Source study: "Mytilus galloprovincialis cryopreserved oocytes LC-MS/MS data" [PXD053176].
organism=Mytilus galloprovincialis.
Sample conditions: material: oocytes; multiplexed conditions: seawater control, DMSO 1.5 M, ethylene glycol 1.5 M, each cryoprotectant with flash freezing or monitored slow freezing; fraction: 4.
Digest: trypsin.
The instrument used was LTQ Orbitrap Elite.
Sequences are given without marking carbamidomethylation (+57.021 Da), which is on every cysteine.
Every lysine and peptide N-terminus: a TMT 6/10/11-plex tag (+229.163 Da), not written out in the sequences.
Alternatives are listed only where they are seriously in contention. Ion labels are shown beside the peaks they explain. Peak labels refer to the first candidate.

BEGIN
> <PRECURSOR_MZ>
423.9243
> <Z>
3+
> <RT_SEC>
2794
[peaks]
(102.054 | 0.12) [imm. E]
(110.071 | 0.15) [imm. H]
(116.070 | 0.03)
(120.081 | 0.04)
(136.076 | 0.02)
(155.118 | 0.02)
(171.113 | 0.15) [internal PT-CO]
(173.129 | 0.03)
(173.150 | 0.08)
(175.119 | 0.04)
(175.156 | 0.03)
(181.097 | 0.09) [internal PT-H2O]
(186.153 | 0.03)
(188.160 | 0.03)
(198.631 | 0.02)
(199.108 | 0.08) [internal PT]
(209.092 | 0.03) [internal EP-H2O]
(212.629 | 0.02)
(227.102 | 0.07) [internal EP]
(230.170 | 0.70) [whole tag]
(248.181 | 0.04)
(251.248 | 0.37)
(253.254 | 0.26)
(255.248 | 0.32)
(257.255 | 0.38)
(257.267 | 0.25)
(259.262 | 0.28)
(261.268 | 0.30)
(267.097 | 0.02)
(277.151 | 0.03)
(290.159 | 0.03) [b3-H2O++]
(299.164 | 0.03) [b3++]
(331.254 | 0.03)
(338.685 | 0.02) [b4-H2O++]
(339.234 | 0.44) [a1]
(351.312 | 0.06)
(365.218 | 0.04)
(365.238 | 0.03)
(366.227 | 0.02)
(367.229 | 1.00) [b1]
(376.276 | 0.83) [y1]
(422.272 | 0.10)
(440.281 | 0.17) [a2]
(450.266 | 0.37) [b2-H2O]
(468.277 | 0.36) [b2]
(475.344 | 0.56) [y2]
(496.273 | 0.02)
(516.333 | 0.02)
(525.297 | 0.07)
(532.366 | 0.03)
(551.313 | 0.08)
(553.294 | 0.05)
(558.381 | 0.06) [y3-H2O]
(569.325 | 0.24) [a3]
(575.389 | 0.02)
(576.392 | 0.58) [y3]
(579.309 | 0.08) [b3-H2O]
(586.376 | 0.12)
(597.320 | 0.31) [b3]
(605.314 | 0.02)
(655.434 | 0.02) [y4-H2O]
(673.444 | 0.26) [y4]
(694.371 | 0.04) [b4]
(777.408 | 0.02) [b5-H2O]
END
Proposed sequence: HTEPTVK 99%
Mods: only the fixed ones | Monoisotopic mass: 1268.7494 Da | Error: +1.3 ppm | Explained intensity: 67% | Precursor neutral mass: 1268.751 Da | Residues the ladder does not order: none